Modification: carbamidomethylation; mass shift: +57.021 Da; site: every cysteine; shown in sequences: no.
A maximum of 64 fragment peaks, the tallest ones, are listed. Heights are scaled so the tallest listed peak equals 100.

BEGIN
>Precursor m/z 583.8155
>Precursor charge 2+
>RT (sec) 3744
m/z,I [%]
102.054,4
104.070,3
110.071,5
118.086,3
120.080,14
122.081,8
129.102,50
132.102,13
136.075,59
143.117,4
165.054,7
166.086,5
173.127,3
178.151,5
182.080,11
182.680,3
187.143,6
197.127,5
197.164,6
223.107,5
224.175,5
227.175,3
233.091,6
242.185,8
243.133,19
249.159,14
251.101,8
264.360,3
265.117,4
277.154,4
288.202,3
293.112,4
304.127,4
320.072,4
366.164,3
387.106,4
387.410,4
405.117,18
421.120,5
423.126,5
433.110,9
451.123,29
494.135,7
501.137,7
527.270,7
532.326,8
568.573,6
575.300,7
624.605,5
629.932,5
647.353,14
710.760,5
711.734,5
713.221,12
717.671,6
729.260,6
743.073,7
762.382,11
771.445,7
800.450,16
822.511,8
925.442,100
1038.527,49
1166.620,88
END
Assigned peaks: y1 +L 132.102; y2 +R 288.202; y4 +MI 532.326; y5 +D 647.353; y6 +D 762.382; y7 +Y 925.442; y8 +L 1038.527; b2 +KL 242.185; b2-H2O 224.175; parent-NH3++ 575.300; parent 1166.620; Y immonium 136.075
Peptide call: KLYDDMIRL
Conf.: very high, 99%
Could also be: none
Mods: none; Theoretical neutral mass: 1165.6165 Da; Precursor mass error: -0.1 ppm; Share of listed intensity explained: 47%; Bond coverage: 7 of 8; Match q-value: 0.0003; Source protein: Intraflagellar transport protein 172 homolog (IFT172, Q9UG01); Residues: 1011-1019; Stretches of unproven order: M6-I7

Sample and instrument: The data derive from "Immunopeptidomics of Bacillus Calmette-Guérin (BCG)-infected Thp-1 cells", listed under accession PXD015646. Recorded for this sample: organism: Homo sapiens infected with Mycobacterium bovis BCG; strain: THP-1; material: macrophage-like cells (PMA-differentiated); treatment: infection with BCG-GFP; extract: HLA class I-bound peptides (W6/32 immunoprecipitation); fraction: pooled odd HPLC fractions. The analysis was done without digesting the sample with a protease. Analysis was carried out on Orbitrap Fusion Lumos.